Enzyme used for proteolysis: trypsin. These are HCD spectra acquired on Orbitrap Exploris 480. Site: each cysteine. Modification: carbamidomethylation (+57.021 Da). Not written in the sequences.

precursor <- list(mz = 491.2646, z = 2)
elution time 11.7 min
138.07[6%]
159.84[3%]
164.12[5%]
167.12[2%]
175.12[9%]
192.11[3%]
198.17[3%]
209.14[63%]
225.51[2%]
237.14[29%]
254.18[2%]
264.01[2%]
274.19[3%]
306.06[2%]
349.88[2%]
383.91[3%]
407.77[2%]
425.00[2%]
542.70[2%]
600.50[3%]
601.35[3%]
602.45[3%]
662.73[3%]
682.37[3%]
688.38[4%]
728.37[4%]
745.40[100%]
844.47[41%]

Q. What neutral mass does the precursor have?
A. 980.515 Da, which is the difference m/z − 1.00728 multiplied by 2.

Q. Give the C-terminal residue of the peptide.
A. R, arginine.

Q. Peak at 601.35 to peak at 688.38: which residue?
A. The gap amounts to 87.03; the matching residue is serine (S) at residue mass 87.03.

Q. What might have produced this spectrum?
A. HVGSAQQVR (confidence 99%)

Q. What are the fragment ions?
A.
- y1, 175.12
- y2, 274.19
- y5, 601.35
- y6, 688.38
- y7, 745.40
- y8, 844.47
- b2, 237.14
- y7-NH3, 728.37
- a2, 209.14

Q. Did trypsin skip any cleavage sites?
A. Missed cleavages: none.

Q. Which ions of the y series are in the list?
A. y1, y2, y5, y6, y7 and y8.